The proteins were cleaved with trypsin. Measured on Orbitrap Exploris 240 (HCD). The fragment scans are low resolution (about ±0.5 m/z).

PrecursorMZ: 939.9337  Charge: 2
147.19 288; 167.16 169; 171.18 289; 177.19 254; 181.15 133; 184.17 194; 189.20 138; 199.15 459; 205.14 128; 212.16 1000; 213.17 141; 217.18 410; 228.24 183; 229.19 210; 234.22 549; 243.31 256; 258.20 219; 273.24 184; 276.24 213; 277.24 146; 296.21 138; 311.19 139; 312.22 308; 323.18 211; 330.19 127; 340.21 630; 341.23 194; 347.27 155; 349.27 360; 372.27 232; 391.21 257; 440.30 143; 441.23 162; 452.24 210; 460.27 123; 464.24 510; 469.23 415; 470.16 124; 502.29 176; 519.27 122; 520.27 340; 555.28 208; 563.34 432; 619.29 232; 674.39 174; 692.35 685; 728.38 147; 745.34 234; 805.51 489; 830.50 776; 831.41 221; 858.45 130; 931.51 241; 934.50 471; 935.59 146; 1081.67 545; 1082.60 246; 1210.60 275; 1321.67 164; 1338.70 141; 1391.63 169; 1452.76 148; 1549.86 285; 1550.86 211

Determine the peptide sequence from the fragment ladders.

The precursor ion at m/z 939.9337 carries charge 2+, so its neutral mass is 1877.853 Da.

The y series is read from the C-terminus and starts from water plus a proton (19.018):
y1 147.19: +128.17 = K/Q
y2 234.22: +87.03 = S
y3 349.27: +115.05 = D
y4 464.24: +114.97 = D
y5 563.34: +99.10 = V
y6 692.35: +129.01 = E
y7 805.51: +113.16 = L/I
y8 934.50: +128.99 = E
y9 1081.67: +147.17 = F
y10 1210.60: +128.93 = E
y11 1338.70: +128.10 = K/Q
y12 1452.76: +114.06 = N
y13 1549.86: +97.10 = P
Subtract the last y ion from the whole peptide (MH+): 329.00 = an unassigned stretch

Starting from a proton (1.007), the b series reads from the N-terminus:
b2 217.18: +216.17 = a gap that fits C + L/I, or D + T, or E + S (order open)
b3 330.19: +113.01 = L/I

Sequence with mass gaps: [216.17]LPN(K/Q)EFELEVDDS(K/Q). Any L could be I.

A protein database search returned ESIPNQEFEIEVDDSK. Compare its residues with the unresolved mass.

216.17 Da is ES, whose residues add up to 216.075.
The peptide's calculated mass is 1877.853 Da.

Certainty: 0.99
Peak labels: y1 (147.19), a2 (189.20), b2-H2O (199.15), b2 (217.18), y2 (234.22), b3-H2O (312.22), b3 (330.19), y3 (349.27), y4 (464.24), y5 (563.34), y6-H2O (674.39), y6 (692.35), y7 (805.51), y8 (934.50), y8 13C (935.59), y9 (1081.67), y9 13C (1082.60), y10 (1210.60), y11-NH3 (1321.67), y11 (1338.70), y12 (1452.76), y13 (1549.86), y13 13C (1550.86)